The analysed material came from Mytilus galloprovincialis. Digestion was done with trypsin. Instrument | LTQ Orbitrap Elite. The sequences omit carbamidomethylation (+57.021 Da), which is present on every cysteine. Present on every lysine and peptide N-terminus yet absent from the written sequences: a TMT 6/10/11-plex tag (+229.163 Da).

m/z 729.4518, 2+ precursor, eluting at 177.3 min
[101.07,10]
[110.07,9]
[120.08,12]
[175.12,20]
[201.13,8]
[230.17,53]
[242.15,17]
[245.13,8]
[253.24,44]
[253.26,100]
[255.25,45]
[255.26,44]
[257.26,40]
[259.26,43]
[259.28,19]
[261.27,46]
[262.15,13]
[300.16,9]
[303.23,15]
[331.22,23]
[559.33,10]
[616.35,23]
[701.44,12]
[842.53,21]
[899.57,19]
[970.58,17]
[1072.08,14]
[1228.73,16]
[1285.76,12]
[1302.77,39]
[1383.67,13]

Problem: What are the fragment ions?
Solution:
* 175.12 = y(1)
* 262.15 = y(2)
* 899.57 = y(8)
* 331.22 = b(1)
* 559.33 = b(3)
* 616.35 = b(4)
* 842.53 = b(6)
* 970.58 = b(7)
* 245.13 = y(2)-17
* 303.23 = a(1)
* 300.16 = internal EGL
* 101.07 = Q immonium
* 230.17 = tag ion

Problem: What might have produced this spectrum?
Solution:
* TVEGLLQLISR | 99%

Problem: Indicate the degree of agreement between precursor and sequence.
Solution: Taking 729.4481 as the calculated m/z, the error equals +5.1 ppm.

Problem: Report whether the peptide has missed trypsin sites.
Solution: None were missed.

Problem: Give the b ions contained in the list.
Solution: b1, b3, b4, b6 and b7.

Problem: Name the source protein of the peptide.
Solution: Cullin 4 (MGAL_10B003390, A0A8B6EKH9), residues 270 to 280; it is shared, with other genes numbering 1.